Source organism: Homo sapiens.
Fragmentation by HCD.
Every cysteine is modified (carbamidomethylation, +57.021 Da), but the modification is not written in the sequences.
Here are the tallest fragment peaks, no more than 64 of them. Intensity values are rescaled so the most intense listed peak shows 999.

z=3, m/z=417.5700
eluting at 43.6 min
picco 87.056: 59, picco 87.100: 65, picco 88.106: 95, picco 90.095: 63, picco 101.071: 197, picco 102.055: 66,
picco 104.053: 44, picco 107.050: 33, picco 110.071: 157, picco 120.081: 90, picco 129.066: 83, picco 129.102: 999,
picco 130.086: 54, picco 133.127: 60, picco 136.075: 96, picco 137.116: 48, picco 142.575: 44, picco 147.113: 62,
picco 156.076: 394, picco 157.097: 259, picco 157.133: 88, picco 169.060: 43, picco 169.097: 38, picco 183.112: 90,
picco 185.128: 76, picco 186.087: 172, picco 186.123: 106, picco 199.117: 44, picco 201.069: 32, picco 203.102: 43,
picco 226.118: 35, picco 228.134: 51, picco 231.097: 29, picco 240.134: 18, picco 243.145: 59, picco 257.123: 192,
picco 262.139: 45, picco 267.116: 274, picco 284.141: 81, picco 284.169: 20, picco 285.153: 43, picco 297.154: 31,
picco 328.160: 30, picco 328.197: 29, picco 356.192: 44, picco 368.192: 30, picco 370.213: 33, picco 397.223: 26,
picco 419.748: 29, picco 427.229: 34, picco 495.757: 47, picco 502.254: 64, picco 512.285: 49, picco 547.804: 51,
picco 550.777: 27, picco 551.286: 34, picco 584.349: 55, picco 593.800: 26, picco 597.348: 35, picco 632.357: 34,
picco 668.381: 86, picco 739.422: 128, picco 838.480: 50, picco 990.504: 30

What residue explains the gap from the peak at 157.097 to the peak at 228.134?
The interval measures 71.037 and matches alanine (A), residue mass 71.037.

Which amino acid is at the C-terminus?
H, histidine.

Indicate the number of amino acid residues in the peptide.
12 amino acid residues.

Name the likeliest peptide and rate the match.
(+43.01)-IAGQVAAANKKH
Estimated probability: 99%

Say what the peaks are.
immonium N at 87.06; immonium Q at 101.07; immonium H at 110.07; int. AG at 129.07; a1 at 129.10; y1 at 156.08; b1 at 157.10; int. GQ at 186.09; b2 at 228.13; int. NK at 243.15; int. AGQ at 257.12; y2 at 284.17; b3 at 285.15; int. AAAN at 328.16; int. AGQV at 356.19; y7++ at 370.21; y8++ at 419.75; b5 at 512.29; y11++ at 547.80; y5 at 597.35; y6 at 668.38; y7 at 739.42; y8 at 838.48

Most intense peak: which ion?
The peak at m/z 129.102 comes from a1, that is, the first residue (I), charge 1+, minus CO.